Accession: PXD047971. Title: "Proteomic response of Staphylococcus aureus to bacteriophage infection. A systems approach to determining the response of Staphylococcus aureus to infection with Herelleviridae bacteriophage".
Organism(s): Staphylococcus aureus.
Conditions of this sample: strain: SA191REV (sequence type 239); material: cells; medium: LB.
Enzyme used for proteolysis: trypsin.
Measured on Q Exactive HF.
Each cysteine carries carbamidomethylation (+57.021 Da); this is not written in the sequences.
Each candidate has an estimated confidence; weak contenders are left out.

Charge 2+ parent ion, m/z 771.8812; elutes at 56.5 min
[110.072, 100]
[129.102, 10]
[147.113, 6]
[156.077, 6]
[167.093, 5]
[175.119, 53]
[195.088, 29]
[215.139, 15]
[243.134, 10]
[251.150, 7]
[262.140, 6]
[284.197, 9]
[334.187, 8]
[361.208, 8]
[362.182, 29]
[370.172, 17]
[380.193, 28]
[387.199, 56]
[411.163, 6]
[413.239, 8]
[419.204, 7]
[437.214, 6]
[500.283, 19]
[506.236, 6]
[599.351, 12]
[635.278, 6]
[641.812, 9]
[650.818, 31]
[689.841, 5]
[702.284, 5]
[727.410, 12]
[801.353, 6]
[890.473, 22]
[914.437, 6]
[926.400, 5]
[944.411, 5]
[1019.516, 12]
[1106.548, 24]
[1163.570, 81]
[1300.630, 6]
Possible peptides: {"ELHGSEYQVIPDR": "99%"}
Modified residues: none | Elemental formula: C67H103N19O23 | Calculated mass: 1541.7474 Da | Error: +0.3 ppm | Intensity explained: 88% | Bonds covered: 10 of 12 | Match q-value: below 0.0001 | Protein's organism: Staphylococcus aureus | Precursor neutral mass: 1541.748 Da | Stretches of unproven order: E1-L2, P11-D12
Labelled peaks: imm. H (110.072), int. HG-CO (167.093), y1 (175.119), int. HG (195.088), a2 (215.139), b2 (243.134), int. LH (251.150), b3-H2O (362.182), y3-NH3 (370.172), b3 (380.193), y3 (387.199), int. HGSE (411.163), b4-H2O (419.204), b4 (437.214), y4 (500.283), b5-H2O (506.236), y5 (599.351), b6-H2O (635.278), y11-H2O(2+) (641.812), y11(2+) (650.818), y6 (727.410), y7 (890.473), b8-H2O (926.400), b8 (944.411), y8 (1019.516), y9 (1106.548), y10 (1163.570), y11 (1300.630)